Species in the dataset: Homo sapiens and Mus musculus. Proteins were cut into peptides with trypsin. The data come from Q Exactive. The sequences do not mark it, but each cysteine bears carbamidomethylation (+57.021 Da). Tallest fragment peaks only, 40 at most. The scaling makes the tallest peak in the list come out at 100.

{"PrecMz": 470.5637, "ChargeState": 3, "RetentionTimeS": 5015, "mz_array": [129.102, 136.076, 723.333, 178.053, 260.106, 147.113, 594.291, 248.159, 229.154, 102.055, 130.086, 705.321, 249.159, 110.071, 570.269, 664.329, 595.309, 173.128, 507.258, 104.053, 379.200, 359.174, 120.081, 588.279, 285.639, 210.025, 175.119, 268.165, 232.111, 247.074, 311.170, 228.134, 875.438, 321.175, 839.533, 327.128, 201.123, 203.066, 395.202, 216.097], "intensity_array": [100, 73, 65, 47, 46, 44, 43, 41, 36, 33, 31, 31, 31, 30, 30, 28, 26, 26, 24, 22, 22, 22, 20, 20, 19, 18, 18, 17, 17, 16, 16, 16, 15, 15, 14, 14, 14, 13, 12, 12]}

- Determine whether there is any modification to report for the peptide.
  The answer is no.

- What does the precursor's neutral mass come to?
  In daltons, 1408.669, from (m/z − 1.00728) × 3.

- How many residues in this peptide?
  Residue count: 13.

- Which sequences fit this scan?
  VCVQTVESGAMTK
ID confidence: 0.99

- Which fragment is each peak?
  y1-H2O 129.102, y7 723.333, b2 260.106, y1 147.113, y6 594.291, y2 248.159, imm(E) 102.055, y1-NH3 130.086, y7-H2O 705.321, b5-H2O 570.269, TV-CO internal 173.128, y5 507.258, imm(M) 104.053, y3 379.200, b3 359.174, b5 588.279, a2 232.111, VQ internal 228.134, TV internal 201.123, SGA internal 216.097

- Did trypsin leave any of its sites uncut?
  No.

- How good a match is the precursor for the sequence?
  Theoretical m/z = 470.5636, thus error = +0.2 ppm.

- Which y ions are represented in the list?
  y1, y2, y3, y5, y6 and y7.